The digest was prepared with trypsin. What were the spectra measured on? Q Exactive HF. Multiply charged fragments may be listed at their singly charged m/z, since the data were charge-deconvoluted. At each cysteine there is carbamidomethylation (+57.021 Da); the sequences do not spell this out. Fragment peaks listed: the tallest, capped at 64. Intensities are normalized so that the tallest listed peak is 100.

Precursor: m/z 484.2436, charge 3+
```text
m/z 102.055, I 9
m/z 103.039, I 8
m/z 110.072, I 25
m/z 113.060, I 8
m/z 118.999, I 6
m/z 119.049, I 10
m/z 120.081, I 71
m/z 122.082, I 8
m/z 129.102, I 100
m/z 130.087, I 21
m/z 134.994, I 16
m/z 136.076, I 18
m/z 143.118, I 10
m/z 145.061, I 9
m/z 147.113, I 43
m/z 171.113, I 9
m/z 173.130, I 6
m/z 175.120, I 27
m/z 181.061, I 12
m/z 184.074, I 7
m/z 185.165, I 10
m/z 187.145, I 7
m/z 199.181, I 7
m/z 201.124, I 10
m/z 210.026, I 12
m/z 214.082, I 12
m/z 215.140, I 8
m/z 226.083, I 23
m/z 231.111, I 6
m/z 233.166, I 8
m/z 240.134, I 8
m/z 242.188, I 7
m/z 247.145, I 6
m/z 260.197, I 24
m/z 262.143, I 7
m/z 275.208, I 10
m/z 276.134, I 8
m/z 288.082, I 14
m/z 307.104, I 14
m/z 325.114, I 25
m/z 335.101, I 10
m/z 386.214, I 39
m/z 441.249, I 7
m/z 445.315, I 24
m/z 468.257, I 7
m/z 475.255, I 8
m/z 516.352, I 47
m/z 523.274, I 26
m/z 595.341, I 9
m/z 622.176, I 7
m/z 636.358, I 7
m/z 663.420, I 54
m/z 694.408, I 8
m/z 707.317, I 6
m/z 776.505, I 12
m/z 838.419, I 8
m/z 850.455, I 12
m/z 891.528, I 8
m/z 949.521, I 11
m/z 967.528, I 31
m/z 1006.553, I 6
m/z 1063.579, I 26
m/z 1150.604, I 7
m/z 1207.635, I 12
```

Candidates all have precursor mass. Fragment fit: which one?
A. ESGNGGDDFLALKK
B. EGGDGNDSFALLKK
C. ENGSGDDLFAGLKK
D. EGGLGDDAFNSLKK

C: ENGSGDDLFAGLKK.

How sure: near certain, 99%
Peaks accounted for: [(102.055, "a1+"), (120.081, "F immonium"), (129.102, "y1-H2O+"), (130.087, "y1-NH3+"), (147.113, "y1+"), (226.083, "b2-H2O+"), (275.208, "y2+"), (276.134, "int. FAG"), (288.082, "int. GDD"), (445.315, "y4+"), (516.352, "y5+"), (663.420, "y6+"), (776.505, "y7+"), (891.528, "y8+"), (1006.553, "y9+"), (1063.579, "y10+"), (1150.604, "y11+"), (1207.635, "y12+")]